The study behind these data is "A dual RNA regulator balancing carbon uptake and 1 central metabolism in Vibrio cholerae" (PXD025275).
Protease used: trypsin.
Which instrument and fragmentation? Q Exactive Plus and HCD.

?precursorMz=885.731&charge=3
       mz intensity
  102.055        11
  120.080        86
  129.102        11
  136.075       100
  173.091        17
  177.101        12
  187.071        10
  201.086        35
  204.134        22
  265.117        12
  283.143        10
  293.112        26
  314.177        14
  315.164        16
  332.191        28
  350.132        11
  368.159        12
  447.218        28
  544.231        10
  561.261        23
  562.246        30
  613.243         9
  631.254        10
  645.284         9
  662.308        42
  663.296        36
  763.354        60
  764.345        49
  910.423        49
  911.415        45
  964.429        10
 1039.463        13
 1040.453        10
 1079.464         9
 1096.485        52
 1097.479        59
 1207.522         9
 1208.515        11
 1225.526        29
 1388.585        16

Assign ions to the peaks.
204.13 [y2 +GK], 332.19 [y3 +Q], 447.22 [y4 +D], 561.26 [y5 +N], 662.31 [y6 +T], 763.35 [y7 +T], 910.42 [y8 +F], 1039.46 [y9 +E], 1096.49 [y10 +G], 1225.53 [y11 +E], 1388.59 [y12 +Y], 201.09 [b2 +AE], 631.25 [b6], 964.43 [b9 +LYG], 129.10 [y1-H2O], 315.16 [y3-NH3], 645.28 [y6-NH3], 1079.46 [y10-NH3], 1207.52 [y11-H2O], 613.24 [b6-H2O], 173.09 [a2], 187.07 [int EG], 265.12 [int YE-CO], 293.11 [int YE], 350.13 [int YEG], 368.16 [int GFY], 102.06 [immonium E], 120.08 [immonium F], 136.08 [immonium Y]

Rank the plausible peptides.
1) AEIN[Deamidated]DSLYGVGFYEGEFTTNDQGK | fairly high, 95%

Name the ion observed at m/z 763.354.
m/z 763.354 = y7; the last 7 residues (TTNDQGK), charge 1+.

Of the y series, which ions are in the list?
y2, y3, y4, y5, y6, y7, y8, y9, y10, y11 and y12.

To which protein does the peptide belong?
Outer membrane protein U (ompU, P0C6Q6), residues 74 to 97.

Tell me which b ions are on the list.
b2, b6 and b9.